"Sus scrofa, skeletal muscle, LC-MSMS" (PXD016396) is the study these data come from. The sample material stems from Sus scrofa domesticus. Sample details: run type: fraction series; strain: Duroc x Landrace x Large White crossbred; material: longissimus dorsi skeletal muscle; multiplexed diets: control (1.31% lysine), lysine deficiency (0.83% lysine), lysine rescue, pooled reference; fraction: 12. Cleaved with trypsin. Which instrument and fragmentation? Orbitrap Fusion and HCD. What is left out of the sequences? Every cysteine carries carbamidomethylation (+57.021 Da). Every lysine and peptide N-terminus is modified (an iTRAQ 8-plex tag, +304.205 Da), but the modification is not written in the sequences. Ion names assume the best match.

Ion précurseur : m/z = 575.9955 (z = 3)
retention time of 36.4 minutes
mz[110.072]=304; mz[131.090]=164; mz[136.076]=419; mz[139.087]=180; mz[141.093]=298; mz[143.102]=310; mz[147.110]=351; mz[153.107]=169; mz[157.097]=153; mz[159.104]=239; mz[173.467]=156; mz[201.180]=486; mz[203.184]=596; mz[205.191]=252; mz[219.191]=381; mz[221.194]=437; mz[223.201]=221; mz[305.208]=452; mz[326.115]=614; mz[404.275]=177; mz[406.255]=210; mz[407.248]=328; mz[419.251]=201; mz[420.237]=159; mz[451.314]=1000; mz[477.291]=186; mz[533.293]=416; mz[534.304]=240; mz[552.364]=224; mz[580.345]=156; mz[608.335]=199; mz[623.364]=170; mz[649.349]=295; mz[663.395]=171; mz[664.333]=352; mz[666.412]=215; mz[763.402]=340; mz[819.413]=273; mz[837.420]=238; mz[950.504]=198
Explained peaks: 451.314 [y1], 623.364 [y3], 419.251 [b1], 533.293 [b2], 664.333 [b3], 763.402 [b4], 305.208 [tag ion]
Shortlist:
1. NNMVIVQGDK	0.98
Formula: C60[13C]14H128N20[15N]2O22S
Calculated mass: 1724.9705 Da
Precursor error: -3.4 ppm
Matched intensity: 25%
Bonds covered: 6 of 9
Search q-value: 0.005
Neutral mass: 1724.965 Da